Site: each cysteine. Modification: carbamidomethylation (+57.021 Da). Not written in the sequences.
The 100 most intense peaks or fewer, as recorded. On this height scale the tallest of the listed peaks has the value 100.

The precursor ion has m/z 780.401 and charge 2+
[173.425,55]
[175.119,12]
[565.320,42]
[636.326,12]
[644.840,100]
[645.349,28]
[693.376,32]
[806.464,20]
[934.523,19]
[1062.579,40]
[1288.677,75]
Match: DGVPEGAQLQGPVHR (prob. 99%)
Formula: C66H106N22O22; Cleavages seen: 7 of 14; Measured neutral mass: 1558.787 Da; Residues the ladder does not order: D1-V3, P4-E5, G6-A7, G11-H14
Interpreted peaks: 644.840 (y12²⁺), 1288.677 (y12), 565.320 (y5), 1062.579 (y10), 693.376 (y6), 806.464 (y7), 934.523 (y8), 636.326 (y12-NH3²⁺), 175.119 (y1)

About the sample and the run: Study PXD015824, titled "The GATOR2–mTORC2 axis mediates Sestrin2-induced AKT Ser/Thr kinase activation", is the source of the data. The sample was prepared from Homo sapiens. The sample: strain: HepG2; material: cell lysate; extract: anti-Flag pull-down; time: 24 h after adenovirus. Proteins were proteolysed with trypsin. Fragmentation was carried out by HCD, with Orbitrap Fusion as the instrument.